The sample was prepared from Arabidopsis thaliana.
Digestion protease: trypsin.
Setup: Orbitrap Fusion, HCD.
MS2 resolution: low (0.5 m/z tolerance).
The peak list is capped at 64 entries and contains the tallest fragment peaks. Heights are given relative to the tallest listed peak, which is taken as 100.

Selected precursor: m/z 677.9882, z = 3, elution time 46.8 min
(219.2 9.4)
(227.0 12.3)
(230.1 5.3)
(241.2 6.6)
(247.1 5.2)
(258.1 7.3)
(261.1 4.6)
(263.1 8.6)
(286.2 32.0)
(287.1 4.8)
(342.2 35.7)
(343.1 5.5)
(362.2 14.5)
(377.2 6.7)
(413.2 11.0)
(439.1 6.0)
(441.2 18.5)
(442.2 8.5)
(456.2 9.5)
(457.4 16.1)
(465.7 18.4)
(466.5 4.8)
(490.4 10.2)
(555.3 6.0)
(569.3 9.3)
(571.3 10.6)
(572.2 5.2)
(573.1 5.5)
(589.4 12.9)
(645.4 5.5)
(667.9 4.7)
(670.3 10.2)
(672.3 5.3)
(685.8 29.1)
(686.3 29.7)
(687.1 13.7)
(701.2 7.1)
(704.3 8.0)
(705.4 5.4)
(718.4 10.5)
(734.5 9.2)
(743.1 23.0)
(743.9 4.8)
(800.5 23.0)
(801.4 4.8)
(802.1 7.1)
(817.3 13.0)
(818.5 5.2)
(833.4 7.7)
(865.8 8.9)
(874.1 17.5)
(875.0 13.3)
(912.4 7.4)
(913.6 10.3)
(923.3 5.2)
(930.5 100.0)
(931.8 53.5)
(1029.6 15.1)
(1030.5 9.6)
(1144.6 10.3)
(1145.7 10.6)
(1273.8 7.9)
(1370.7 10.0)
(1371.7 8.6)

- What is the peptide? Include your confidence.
  DAVFDNPEDVPEDVKTNK
Est. probability: 0.99

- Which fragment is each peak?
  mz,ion
258.1,a3
261.1,y2
286.2,b3
362.2,y3
465.7,y8²⁺
490.4,y4
571.3,y5-H2O
572.2,y5-H2O isotope
573.1,y10²⁺
589.4,y5
672.3,p-H2O³⁺
685.8,y12²⁺
704.3,y6
743.1,y13²⁺
800.5,y14²⁺
833.4,y7
874.1,y15²⁺
912.4,y8-H2O
930.5,y8
1029.6,y9
1030.5,y9 isotope
1144.6,y10
1370.7,y12
1371.7,y12 isotope